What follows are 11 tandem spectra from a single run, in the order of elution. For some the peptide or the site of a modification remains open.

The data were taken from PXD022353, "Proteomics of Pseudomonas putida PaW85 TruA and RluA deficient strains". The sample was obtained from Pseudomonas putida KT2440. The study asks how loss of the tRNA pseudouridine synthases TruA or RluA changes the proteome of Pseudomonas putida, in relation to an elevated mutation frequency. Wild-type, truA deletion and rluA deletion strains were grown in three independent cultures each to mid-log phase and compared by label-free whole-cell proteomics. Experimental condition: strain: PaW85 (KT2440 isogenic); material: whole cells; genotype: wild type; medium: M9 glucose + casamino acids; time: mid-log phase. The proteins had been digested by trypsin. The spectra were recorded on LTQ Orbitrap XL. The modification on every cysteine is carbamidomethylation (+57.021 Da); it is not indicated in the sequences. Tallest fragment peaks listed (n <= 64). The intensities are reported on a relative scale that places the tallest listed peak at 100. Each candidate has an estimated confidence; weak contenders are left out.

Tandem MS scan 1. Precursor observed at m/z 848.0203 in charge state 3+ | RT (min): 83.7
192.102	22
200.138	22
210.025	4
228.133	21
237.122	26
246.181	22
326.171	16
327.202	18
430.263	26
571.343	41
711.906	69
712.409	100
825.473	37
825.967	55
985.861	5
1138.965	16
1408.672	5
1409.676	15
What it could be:
#1 YTSNMCHGCHSTCCTLPVEVK picked at isotope +1 (60%)
Measured neutral mass: 2541.039 Da (M+1 peak)
Ions assigned:
192.102	22	none
200.138	22	none
210.025	4	none
228.133	21	none
237.122	26	a2
246.181	22	y2
326.171	16	int PVE
327.202	18	none
430.263	26	none
571.343	41	y5
711.906	69	none
712.409	100	none
825.473	37	none
825.967	55	none
985.861	5	b16²⁺
1138.965	16	y19²⁺
1408.672	5	none
1409.676	15	none

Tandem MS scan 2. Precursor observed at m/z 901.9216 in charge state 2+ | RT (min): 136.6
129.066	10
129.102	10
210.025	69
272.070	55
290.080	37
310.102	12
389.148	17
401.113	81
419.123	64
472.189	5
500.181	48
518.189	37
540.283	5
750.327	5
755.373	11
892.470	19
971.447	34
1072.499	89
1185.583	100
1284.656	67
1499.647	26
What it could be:
#1 ECEVVLTTDSQYVMK picked at isotope +1 (99%)
Mods: only the fixed ones | From protein: Ribonuclease HI (rnhA, Q88FF5) | Measured neutral mass: 1801.829 Da (M+1 peak)
Ions assigned:
129.066	10	none
129.102	10	y1-H2O
210.025	69	none
272.070	55	b2-H2O
290.080	37	b2
310.102	12	none
389.148	17	int CEV
401.113	81	b3-H2O
419.123	64	b3
472.189	5	none
500.181	48	b4-H2O
518.189	37	b4
540.283	5	y4
750.327	5	none
755.373	11	y6
892.470	19	none
971.447	34	y8
1072.499	89	y9
1185.583	100	y10
1284.656	67	y11
1499.647	26	none

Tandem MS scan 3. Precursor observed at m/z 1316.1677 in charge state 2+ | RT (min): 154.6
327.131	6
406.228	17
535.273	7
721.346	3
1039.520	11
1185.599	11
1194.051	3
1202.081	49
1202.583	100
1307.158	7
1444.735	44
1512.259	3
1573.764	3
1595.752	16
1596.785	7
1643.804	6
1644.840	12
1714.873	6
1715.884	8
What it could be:
#1 LLPNDQYAAAQPIKNAEAWEATSK picked at isotope +2 (55%)
#2 LLPNEQYGAAQPIKNAEAWEATSK picked at isotope +2 (35%)
Measured neutral mass: 2630.321 Da (M+2 peak)
Ions assigned (best match):
327.131	6	int PND
406.228	17	y4
535.273	7	y5
721.346	3	y6
1039.520	11	b10-H2O
1185.599	11	b11
1194.051	3	none
1202.081	49	y22²⁺
1202.583	100	y22²⁺ 13C
1307.158	7	none
1444.735	44	y13
1512.259	3	none
1573.764	3	none
1595.752	16	none
1596.785	7	none
1643.804	6	none
1644.840	12	none
1714.873	6	y16
1715.884	8	y16 13C

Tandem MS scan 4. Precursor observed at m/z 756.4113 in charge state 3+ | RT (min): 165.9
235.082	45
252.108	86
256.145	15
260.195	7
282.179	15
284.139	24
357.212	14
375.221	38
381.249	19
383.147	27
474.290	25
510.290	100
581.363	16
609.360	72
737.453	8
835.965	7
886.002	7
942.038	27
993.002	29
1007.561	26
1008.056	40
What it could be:
#1 NHMLVGGIRPHFYCLPILK picked at isotope +2 (60%)
Measured neutral mass: 2266.212 Da (M+2 peak)
Ions assigned:
235.082	45	b2-NH3
252.108	86	b2
256.145	15	none
260.195	7	y2
282.179	15	none
284.139	24	none
357.212	14	none
375.221	38	none
381.249	19	none
383.147	27	b3
474.290	25	none
510.290	100	none
581.363	16	none
609.360	72	none
737.453	8	none
835.965	7	y14²⁺
886.002	7	none
942.038	27	y16²⁺
993.002	29	none
1007.561	26	y17²⁺
1008.056	40	y17²⁺ 13C

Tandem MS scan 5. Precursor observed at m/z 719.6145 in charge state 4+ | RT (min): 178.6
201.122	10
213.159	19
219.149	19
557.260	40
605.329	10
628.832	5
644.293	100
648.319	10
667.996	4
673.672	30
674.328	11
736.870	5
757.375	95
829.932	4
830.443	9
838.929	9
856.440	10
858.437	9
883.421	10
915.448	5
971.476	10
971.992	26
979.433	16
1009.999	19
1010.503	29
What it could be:
#1 KVAEVFHSVAAKYDLMNDVLSGGMHR picked at isotope +1 (60%)
Measured neutral mass: 2874.429 Da (M+1 peak)
Ions assigned:
201.122	10	int LS
213.159	19	int VL
219.149	19	none
557.260	40	y5
605.329	10	none
628.832	5	none
644.293	100	y6
648.319	10	none
667.996	4	none
673.672	30	b18³⁺
674.328	11	none
736.870	5	none
757.375	95	y7
829.932	4	b15²⁺
830.443	9	none
838.929	9	none
856.440	10	y8
858.437	9	none
883.421	10	none
915.448	5	none
971.476	10	y9
971.992	26	none
979.433	16	none
1009.999	19	b18²⁺
1010.503	29	b18²⁺ 13C

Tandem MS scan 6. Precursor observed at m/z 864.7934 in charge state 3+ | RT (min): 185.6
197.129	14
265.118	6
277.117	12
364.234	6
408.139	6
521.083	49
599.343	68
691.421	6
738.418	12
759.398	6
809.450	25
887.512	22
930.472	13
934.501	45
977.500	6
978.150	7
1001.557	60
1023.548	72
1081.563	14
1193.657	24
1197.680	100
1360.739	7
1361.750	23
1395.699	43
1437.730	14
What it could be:
#1 LHLVDLN[+0.9840]GAFEGQPVNGEVVTAIAK (85%)
Mods: deamidation on N7 | Precursor mass error: -0.4 ppm | From protein: 1-(5-phosphoribosyl)-5-[(5-phosphoribosylamino)methylideneamino] imidazole-4-carboxamide isomerase (hisA, Q88R42) | Measured neutral mass: 2591.358 Da
Ions assigned:
197.129	14	int PV
265.118	6	none
277.117	12	int FE
364.234	6	b3
408.139	6	none
521.083	49	none
599.343	68	y12²⁺
691.421	6	b6
738.418	12	none
759.398	6	none
809.450	25	none
887.512	22	y9
930.472	13	none
934.501	45	b9
977.500	6	none
978.150	7	none
1001.557	60	y10
1023.548	72	none
1081.563	14	b10
1193.657	24	none
1197.680	100	y12
1360.739	7	none
1361.750	23	none
1395.699	43	b13
1437.730	14	none

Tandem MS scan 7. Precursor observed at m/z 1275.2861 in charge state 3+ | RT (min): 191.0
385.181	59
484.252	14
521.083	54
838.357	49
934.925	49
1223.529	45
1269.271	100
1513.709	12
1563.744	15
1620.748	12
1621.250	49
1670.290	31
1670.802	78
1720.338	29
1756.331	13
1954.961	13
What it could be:
#1 NAQAVVDVASWQRPAVFDFLQEKGNVDEHEMHR picked at isotope +1 (90%)
Mods: none | From protein: Phosphoribosylformylglycinamidine cyclo-ligase (purM, Q88MA9) | Measured neutral mass: 3822.836 Da (M+1 peak)
Ions assigned:
385.181	59	b4
484.252	14	b5
521.083	54	none
838.357	49	y6
934.925	49	y15²⁺
1223.529	45	y10
1269.271	100	prec-NH3³⁺
1513.709	12	y25²⁺
1563.744	15	none
1620.748	12	y27²⁺
1621.250	49	y27²⁺ 13C
1670.290	31	y28²⁺
1670.802	78	y28²⁺ 13C
1720.338	29	none
1756.331	13	b31²⁺
1954.961	13	b18

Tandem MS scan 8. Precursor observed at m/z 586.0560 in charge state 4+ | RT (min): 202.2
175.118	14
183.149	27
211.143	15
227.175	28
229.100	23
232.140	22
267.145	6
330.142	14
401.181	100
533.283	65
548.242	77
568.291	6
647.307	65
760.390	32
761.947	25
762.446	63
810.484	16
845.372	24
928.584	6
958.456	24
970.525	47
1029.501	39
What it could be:
#1 TEVHYGSALAPMLPILVSNDGR picked at isotope +1 (90%)
Mods: none | From protein: Outer-membrane porin E (oprE, Q88R99) | Measured neutral mass: 2340.195 Da (M+1 peak)
Ions assigned:
175.118	14	y1
183.149	27	int LP-CO
211.143	15	int LP
227.175	28	int IL
229.100	23	int PM
232.140	22	y2
267.145	6	none
330.142	14	y3-NH3
401.181	100	none
533.283	65	none
548.242	77	y5
568.291	6	none
647.307	65	y6
760.390	32	y7
761.947	25	none
762.446	63	none
810.484	16	none
845.372	24	b8
928.584	6	none
958.456	24	b9
970.525	47	y9
1029.501	39	b10

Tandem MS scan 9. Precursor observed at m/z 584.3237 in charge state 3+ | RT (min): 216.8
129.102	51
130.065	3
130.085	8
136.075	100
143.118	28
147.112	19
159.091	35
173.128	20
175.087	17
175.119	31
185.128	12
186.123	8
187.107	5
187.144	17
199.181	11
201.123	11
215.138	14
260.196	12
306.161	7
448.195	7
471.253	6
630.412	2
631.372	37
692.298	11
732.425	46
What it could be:
#1 FWNVSGITLTGGLSGIK picked at isotope +1 (90%)
Mods: none | From protein: Paraquat-inducible protein B (PP_0599, Q88Q96) | Measured neutral mass: 1749.949 Da (M+1 peak)
Ions assigned:
129.102	51	y1-H2O
130.065	3	none
130.085	8	y1-NH3
136.075	100	none
143.118	28	none
147.112	19	y1
159.091	35	imm. W
173.128	20	none
175.087	17	none
175.119	31	none
185.128	12	none
186.123	8	none
187.107	5	none
187.144	17	none
199.181	11	none
201.123	11	none
215.138	14	none
260.196	12	y2
306.161	7	a2
448.195	7	b3
471.253	6	none
630.412	2	none
631.372	37	y7
692.298	11	none
732.425	46	y8

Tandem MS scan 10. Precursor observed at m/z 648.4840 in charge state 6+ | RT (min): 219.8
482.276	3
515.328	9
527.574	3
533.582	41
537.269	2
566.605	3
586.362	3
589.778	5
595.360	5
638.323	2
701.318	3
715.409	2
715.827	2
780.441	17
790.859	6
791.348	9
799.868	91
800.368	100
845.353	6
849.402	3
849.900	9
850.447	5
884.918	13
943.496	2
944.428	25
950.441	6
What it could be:
#1 LPVWVANYVLMHYGDGAVMAVPAHDERDFEFAHK picked at isotope +1 (90%)
Mods: none | From protein: Leucine--tRNA ligase (leuS, Q88DN1) | Measured neutral mass: 3884.860 Da (M+1 peak)
Ions assigned:
482.276	3	int PVWV
515.328	9	none
527.574	3	none
533.582	41	y13³⁺
537.269	2	none
566.605	3	y14³⁺
586.362	3	none
589.778	5	y9²⁺
595.360	5	b5
638.323	2	none
701.318	3	none
715.409	2	none
715.827	2	y11²⁺
780.441	17	b7
790.859	6	y13-H2O²⁺
791.348	9	y13-NH3²⁺
799.868	91	y13²⁺
800.368	100	y13²⁺ 13C
845.353	6	none
849.402	3	y14²⁺
849.900	9	y14²⁺ 13C
850.447	5	none
884.918	13	y15²⁺
943.496	2	b8
944.428	25	none
950.441	6	y16²⁺

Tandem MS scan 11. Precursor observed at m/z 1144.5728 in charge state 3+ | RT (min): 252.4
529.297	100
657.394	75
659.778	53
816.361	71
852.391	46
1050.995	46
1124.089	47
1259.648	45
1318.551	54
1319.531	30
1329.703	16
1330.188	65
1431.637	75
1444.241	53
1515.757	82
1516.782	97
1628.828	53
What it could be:
#1 YASASHESGDAELIAEAVLNAADSAVMVKPDVAK picked at isotope +2 (55%)
Measured neutral mass: 3430.697 Da (M+2 peak)
Ions assigned:
529.297	100	y5
657.394	75	y6
659.778	53	b13²⁺
816.361	71	b16²⁺
852.391	46	none
1050.995	46	none
1124.089	47	none
1259.648	45	y12
1318.551	54	b13
1319.531	30	none
1329.703	16	none
1330.188	65	none
1431.637	75	b14
1444.241	53	none
1515.757	82	none
1516.782	97	none
1628.828	53	none